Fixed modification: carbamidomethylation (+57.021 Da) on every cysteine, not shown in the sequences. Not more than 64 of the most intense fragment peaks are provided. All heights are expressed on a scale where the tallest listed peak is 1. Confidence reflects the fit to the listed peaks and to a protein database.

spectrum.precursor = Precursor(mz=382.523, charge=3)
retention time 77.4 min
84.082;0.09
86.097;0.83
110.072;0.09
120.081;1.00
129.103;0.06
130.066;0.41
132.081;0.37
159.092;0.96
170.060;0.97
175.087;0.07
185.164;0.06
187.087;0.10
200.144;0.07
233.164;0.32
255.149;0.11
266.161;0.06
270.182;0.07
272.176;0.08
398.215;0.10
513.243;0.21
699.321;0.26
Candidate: WLFWDNHK (90%)
Mods: none; Molecular formula: C57H72N14O12; Theoretical neutral mass: 1144.5454 Da; Bonds covered: 3 of 7; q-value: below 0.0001; Taxon: Paracoccus denitrificans; Neutral mass: 1144.547 Da
Interpreted peaks: imm K-NH3 at 84.082, imm L/I at 86.097, imm H at 110.072, imm F at 120.081, y1-H2O at 129.103, imm W at 159.092, y2-H2O at 266.161, a2 at 272.176, y3 at 398.215, y4 at 513.243, y5 at 699.321

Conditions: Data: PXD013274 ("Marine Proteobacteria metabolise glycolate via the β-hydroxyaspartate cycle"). The sample analysed here came from Paracoccus denitrificans PD1222. Sample conditions: strain: PD1222; material: cells; time: mid-exponential phase; extract: SDS lysate, tryptic peptides (SP3). Digested with trypsin. Data acquired on Q Exactive.